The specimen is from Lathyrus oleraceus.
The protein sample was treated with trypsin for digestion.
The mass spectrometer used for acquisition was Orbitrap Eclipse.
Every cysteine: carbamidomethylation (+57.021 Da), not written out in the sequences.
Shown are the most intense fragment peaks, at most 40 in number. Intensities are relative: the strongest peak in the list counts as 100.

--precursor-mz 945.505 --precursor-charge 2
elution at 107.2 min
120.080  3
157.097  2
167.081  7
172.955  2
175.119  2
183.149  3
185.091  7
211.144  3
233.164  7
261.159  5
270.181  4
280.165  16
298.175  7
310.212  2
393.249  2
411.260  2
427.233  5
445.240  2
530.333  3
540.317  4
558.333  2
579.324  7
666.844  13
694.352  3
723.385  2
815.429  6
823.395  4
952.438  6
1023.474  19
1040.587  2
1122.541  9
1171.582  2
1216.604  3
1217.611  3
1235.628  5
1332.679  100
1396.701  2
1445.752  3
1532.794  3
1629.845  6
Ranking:
1. LFPSIPLVAEEDSAFVR | 99%
Formula: C88H136N20O26
Matched intensity: 94%
Species: Pisum sativum
Residues whose order the peaks leave open: L1-F2, S13-V16
Ions assigned: {"175.119": "y1", "579.324": "y5", "694.352": "y6", "823.395": "y7", "952.438": "y8", "1023.474": "y9", "1122.541": "y10", "1235.628": "y11", "1332.679": "y12", "666.844": "y12++", "1445.752": "y13", "723.385": "y13++", "1532.794": "y14", "1629.845": "y15", "815.429": "y15++", "261.159": "b2", "445.240": "b4", "558.333": "b5", "1217.611": "y11-H2O", "427.233": "b4-H2O", "540.317": "b5-H2O", "233.164": "a2", "530.333": "a5", "157.097": "internal PS-CO", "167.081": "internal PS-H2O", "183.149": "internal IP-CO", "185.091": "internal PS", "211.144": "internal IP", "280.165": "internal PSI-H2O", "298.175": "internal PSI", "310.212": "internal PLV", "411.260": "internal SIPL", "120.080": "F immonium"}